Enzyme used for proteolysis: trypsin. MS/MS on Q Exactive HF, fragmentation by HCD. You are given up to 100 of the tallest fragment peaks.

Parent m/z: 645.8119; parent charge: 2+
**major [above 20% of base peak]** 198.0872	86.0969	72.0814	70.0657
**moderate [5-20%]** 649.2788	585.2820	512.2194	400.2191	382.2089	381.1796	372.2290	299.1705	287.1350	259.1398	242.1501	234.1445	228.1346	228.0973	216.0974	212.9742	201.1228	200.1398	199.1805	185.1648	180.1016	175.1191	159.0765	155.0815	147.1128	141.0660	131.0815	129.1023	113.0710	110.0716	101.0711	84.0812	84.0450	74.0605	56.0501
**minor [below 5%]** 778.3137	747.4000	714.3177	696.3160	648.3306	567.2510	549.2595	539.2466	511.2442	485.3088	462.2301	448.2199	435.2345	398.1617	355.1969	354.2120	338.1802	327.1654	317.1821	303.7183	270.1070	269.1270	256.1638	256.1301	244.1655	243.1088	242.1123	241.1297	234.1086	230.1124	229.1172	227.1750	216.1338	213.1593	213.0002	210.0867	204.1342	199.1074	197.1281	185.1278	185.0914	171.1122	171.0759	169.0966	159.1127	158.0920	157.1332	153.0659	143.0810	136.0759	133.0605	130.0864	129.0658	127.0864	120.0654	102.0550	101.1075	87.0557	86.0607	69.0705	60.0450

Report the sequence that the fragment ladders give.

Precursor m/z 645.8119 at 2+ works out to 1289.609 Da neutral mass.

Series: y; read from: C-terminus; start: water plus a proton (19.018):
y1 147.1128: +128.0950 = K
y2 234.1445: +87.0317 = S
y3 381.1796: +147.0351 = M(+15.99)
y4 512.2194: +131.0398 = M
y5 649.2788: +137.0594 = H
y6 778.3137: +129.0349 = E
From the end of the y ladder to the whole peptide (MH+): 512.30 = a gap (residues unknown)

b series, reading in from the N-terminus, initial value a proton (1.007):
b2 159.0765: +158.0692 = possibly A + S, or G + T
b3 216.0974: +57.0209 = G
b4 287.1350: +71.0376 = A
b5 400.2191: +113.0841 = L/I

From b 400.2191, y 778.3137 and the neutral mass: 113.09 = L/I

The steps fix <158.0692>GALLEHMM[Oxidation]SK, where a mass stands for residues that they leave open. I and L are not distinguished.

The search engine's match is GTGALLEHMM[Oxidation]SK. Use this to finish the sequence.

Gap 158.0692 -> GT (158.069)
Whole peptide: calculated 1289.611 Da, measured 1289.609.

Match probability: 0.95
Ion assignments:
mz,ion
147.11,y(1)
234.14,y(2)
381.18,y(3)
512.22,y(4)
649.28,y(5)
778.31,y(6)
159.08,b(2)
216.10,b(3)
287.14,b(4)
400.22,b(5)
129.10,y(1)-H2O
130.09,y(1)-NH3
216.13,y(2)-H2O
317.18,y(3)-CH4SO
448.22,y(4)-CH4SO
585.28,y(5)-CH4SO
714.32,y(6)-CH4SO
141.07,b(2)-H2O
198.09,b(3)-H2O
269.13,b(4)-H2O
382.21,b(5)-H2O
131.08,a(2)
259.14,a(4)
230.11,TGA internal
242.15,GAL internal
60.05,imm S
74.06,imm T
84.05,imm E-H2O
84.08,imm K-NH3
86.10,imm L/I
101.11,imm K
102.06,imm E
110.07,imm H
Looks chimeric with: GTSVSLVVSSGGNK, 2+, precursor 646.35. Ions: y(5) 462.23, y(6) 549.26, y(7) 648.33, y(8) 747.40